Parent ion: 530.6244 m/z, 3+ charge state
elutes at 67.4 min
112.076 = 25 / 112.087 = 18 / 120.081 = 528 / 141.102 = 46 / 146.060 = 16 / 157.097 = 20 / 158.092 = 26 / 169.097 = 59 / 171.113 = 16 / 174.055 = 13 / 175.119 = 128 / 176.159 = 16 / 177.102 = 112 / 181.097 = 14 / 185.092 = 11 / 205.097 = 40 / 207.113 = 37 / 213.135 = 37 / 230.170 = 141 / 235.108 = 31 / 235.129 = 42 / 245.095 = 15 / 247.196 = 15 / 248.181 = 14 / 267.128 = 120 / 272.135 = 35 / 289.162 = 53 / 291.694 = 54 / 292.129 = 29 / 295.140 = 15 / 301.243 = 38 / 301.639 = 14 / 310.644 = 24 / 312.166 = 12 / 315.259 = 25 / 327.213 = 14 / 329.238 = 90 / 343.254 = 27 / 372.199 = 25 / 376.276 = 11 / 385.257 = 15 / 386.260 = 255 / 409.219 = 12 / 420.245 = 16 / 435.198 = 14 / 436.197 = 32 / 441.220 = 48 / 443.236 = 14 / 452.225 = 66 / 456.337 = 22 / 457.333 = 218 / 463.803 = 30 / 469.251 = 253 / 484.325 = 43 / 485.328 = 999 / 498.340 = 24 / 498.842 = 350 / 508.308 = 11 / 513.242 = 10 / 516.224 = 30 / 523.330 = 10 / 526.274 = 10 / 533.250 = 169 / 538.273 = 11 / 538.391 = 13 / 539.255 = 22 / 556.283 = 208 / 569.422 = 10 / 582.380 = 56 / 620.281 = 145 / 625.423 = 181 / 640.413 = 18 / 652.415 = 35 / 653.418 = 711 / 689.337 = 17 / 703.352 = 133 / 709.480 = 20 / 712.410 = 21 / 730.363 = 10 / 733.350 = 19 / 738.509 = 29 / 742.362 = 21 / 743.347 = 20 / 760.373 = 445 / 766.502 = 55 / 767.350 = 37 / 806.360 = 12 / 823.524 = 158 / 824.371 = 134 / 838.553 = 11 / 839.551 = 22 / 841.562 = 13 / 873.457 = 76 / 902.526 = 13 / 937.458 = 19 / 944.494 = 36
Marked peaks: {"175.119": "y1", "289.162": "y2", "436.197": "y3", "533.250": "y4", "267.128": "y4++", "620.281": "y5", "310.644": "y5++", "767.350": "y6", "824.371": "y7", "937.458": "y8", "329.238": "b1", "386.260": "b2", "485.328": "b3", "582.380": "b4", "653.418": "b5", "766.502": "b6", "823.524": "b7", "158.092": "y1-NH3", "272.135": "y2-NH3", "372.199": "y3-CH4SO", "469.251": "y4-CH4SO", "516.224": "y4-NH3", "235.129": "y4-CH4SO++", "556.283": "y5-CH4SO", "301.639": "y5-H2O++", "703.352": "y6-CH4SO", "760.373": "y7-CH4SO", "806.360": "y7-H2O", "873.457": "y8-CH4SO", "944.494": "y9-CH4SO", "301.243": "a1", "457.333": "a3", "625.423": "a5", "738.509": "a6", "141.102": "int. PA-CO", "157.097": "int. GV", "169.097": "int. PA", "171.113": "int. LG", "177.102": "int. GF-CO", "185.092": "int. SP", "205.097": "int. GF", "207.113": "int. FS-CO", "235.108": "int. FS", "245.095": "int. PM(ox)", "292.129": "int. GFS", "112.087": "imm(R-NH3)", "120.081": "imm(F)", "230.170": "tag ion"}
Proposed sequence: (tmt)-VGVPALGFSPM(ox)NR 99%
Elemental formula: C68[13C]4H117N18[15N]O19S; Calculated monoisotopic mass: 1588.8598 Da; Error: -5.3 ppm; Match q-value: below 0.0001; From protein: N-acyl-aliphatic-L-amino acid amidohydrolase (ACY1, F6R8T8); Protein positions: 355-367; Neutral mass: 1588.851 Da; Order not shown by the fragments: none

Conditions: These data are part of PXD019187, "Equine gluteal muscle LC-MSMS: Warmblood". Sample source (organism): Equus caballus. The study asks which molecular changes drive myofibrillar myopathy (MFM) in Warmblood horses. Gluteus medius biopsies from 5 MFM and 4 control Warmblood horses were profiled by TMT10 quantitative proteomics alongside a separate mRNA-seq dataset. Sample details: strain: Warmblood; material: gluteus medius muscle; mixed groups: myofibrillar myopathy and control horses in one TMT10 set; extract: RIPA buffer protein extract, tryptic peptides. Cleaved with trypsin. Instrument for these spectra: Q Exactive HF.